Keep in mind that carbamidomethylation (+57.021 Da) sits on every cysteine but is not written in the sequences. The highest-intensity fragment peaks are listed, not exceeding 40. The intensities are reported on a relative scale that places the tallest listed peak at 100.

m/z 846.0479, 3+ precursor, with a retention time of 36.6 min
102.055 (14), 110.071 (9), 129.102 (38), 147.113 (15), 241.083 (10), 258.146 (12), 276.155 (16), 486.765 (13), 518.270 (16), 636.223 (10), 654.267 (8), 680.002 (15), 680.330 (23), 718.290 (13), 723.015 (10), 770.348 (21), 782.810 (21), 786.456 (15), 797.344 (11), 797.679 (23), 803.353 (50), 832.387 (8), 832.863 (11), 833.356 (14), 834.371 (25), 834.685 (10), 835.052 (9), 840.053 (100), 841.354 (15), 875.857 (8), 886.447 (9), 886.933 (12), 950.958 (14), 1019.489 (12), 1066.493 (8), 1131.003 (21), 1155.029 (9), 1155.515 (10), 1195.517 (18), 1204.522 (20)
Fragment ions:
m/z 102.055: immonium E
m/z 110.071: immonium H
m/z 129.102: y1-H2O
m/z 147.113: y1
m/z 241.083: b2
m/z 258.146: y2-H2O
m/z 276.155: y2
m/z 486.765: y7++
m/z 636.223: b5
m/z 654.267: b10++
m/z 718.290: b11++
m/z 723.015: y16+++
m/z 782.810: b12++
m/z 786.456: y6
m/z 840.053: precursor-H2O+++
m/z 875.857: b13++
m/z 886.447: y13++
m/z 950.958: y14++
m/z 1019.489: y15++
m/z 1066.493: b16++
m/z 1131.003: b17++
m/z 1195.517: b18++
m/z 1204.522: y18-NH3++
Assignment: (pyro)-QEEEHEQREEQEWPRKEEK
Confidence: 99%
Modifications: cyclisation to pyroglutamate on the N-terminus; Molecular formula: C106H158N32O41; Explained intensity: 59%; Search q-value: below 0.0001; Precursor neutral mass: 2535.122 Da; Residues the ladder does not order: Q1-E2, Q7-E10, P14-K16

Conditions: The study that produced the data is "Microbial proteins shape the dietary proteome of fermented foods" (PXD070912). The digest was prepared with trypsin. Note that the data were acquired on Orbitrap Exploris 480 with HCD fragmentation.